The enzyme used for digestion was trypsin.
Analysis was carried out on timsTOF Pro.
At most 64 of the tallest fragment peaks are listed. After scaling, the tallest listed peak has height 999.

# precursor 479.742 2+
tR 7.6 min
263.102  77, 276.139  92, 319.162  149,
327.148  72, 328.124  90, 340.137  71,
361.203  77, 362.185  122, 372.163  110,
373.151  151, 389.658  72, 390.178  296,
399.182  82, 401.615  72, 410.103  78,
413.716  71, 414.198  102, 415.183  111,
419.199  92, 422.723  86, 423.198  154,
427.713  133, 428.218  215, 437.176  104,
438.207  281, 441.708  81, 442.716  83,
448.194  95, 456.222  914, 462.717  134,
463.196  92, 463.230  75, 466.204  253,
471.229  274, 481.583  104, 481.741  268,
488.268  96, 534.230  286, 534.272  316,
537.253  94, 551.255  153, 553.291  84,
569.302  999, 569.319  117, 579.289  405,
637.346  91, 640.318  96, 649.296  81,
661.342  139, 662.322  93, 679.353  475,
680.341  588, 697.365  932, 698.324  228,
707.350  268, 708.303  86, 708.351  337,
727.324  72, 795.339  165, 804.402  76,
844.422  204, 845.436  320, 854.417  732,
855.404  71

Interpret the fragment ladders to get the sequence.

The precursor's neutral mass is 957.469 Da, given m/z 479.742 and charge 2+.

y series, read from the C-terminus, starting from water plus a proton (19.018):
y ion 319.162: +300.144 = an unresolved gap
y ion 456.222: +137.060 = H
y ion 569.302: +113.080 = L/I
y ion 697.365: +128.063 = Q
y ion 844.422: +147.057 = F
Last y -> MH+ (whole peptide): 114.05 = N

b series, N-terminal residue first, counted from a proton (1.007):
b ion 390.178: +389.171 = an unresolved gap
b ion 640.318: +250.140 = a gap that may be H + L/I (this step gives no order)
Gap from the last b ion to MH+ - H2O: 300.15 = an unresolved gap

These singly charged ions give only part of the sequence: NFQLH<300.144>. L is written for L/I.

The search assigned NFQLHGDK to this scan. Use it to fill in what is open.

Gap 300.144 -> GDK (300.143)
Peptide mass: 957.467 Da (calculated).

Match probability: 99%
Identified fragments:
y_3+: 319.162
a_3+: 362.185
b_3-H2O+: 372.163
b_3-NH3+: 373.151
b_3+: 390.178
y_7-H2O++: 413.716
y_7++: 422.723
internal-LHGD: 423.198
y_4-H2O+: 438.207
y_4+: 456.222
precursor-NH3++: 471.229
y_5+: 569.302
b_5+: 640.318
y_6-H2O+: 679.353
y_6-NH3+: 680.341
y_6+: 697.365
b_7-NH3+: 795.339
y_7+: 844.422